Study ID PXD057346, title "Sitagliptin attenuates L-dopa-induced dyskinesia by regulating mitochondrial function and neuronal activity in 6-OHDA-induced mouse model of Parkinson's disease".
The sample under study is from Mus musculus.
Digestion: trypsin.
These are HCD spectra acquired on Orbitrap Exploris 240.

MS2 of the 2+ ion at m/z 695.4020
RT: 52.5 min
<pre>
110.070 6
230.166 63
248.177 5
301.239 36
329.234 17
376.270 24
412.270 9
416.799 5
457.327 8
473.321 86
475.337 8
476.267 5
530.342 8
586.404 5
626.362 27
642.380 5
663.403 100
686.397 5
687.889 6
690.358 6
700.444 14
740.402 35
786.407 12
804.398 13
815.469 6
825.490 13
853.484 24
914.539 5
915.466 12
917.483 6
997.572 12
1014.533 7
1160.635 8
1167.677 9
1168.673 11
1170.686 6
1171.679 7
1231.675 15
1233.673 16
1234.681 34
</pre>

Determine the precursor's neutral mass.
It comes to 1388.789 Da, via (m/z − 1.00728) × 2.

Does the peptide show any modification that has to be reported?
Yes. To be listed: a TMT 6/10/11-plex tag on the N-terminus, oxidation on M2 and a TMT 6/10/11-plex tag on K8.

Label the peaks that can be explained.
mz,ion
230.17,cleaved tag
301.24,a1+
329.23,b1+
376.27,y1+
412.27,b2-CH4SO+
473.32,y2+
476.27,b2+
586.40,y3+
626.36,b4-CH4SO+
663.40,prec-CH4SO++
686.40,prec-H2O++
690.36,b4+
700.44,y4+
740.40,b5-CH4SO+
804.40,b5+
815.47,y5+
853.48,b6-CH4SO+
914.54,y6+
917.48,b6+
997.57,y7-CH4SO+
1014.53,b7+

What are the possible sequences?
(tmt)-VM(ox)VDNIPK(tmt) [0.99]